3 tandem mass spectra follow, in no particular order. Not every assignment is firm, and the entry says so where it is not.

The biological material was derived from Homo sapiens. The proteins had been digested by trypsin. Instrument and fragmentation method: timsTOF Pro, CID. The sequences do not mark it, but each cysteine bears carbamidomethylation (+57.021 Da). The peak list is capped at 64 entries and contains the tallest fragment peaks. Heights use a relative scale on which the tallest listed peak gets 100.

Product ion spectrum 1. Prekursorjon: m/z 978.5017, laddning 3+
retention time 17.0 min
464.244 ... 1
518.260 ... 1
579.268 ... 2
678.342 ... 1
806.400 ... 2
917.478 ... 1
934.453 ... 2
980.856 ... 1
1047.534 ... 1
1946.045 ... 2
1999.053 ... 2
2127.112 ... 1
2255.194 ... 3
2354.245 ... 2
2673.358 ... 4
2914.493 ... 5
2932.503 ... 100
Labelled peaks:
- 464.244: y4
- 579.268: y5 +D
- 678.342: y6 +V
- 806.400: y7 +Q
- 934.453: y8 +Q
- 1047.534: y9 +L
- 1946.045: y16
- 518.260: b4
- 1999.053: b16
- 2127.112: b17 +Q
- 2255.194: b18 +Q
- 2354.245: b19 +V
- 2932.503: precursor
Shortlist:
#1 FLEQQNQVLQTKWELLQQVDTSTR with an M+1 precursor (85%)
#2 anything else (15%)

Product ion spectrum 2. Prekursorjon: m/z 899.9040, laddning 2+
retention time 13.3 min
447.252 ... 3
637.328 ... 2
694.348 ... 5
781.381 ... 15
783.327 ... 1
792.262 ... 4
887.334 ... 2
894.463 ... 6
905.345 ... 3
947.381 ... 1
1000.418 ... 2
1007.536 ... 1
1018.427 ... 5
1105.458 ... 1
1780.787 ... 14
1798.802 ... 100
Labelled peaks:
- 694.348: y6
- 781.381: y7 +S
- 1018.427: b8
- 1105.458: b9 +S
- 1000.418: b8-H2O
Shortlist:
#1 SCPNCRRSSMKP[Oxidation]GFV (25%)
#2 SCPNCRRSSM[Oxidation]KPGFV (10%)
#3 anything else (65%)
Same sequence; the site is what is uncertain.

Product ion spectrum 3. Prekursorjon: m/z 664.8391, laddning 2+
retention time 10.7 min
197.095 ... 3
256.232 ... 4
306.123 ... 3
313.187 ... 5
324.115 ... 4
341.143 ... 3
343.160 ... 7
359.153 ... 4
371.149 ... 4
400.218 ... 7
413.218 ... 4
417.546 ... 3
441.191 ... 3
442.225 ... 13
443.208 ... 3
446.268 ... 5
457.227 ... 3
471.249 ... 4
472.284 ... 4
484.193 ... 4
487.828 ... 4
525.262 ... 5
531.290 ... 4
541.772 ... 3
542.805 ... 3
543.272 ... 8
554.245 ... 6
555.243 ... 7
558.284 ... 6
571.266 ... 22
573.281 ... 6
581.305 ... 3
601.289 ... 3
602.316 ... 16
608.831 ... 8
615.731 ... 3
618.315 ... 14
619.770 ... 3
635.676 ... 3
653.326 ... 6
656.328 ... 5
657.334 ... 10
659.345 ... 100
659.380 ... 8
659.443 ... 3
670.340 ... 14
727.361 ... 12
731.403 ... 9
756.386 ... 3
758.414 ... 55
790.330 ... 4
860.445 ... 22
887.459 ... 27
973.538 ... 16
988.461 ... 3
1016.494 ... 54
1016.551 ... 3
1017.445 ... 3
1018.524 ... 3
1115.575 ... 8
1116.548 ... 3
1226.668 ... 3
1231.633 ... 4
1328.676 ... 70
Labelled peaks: none made
Shortlist: unknown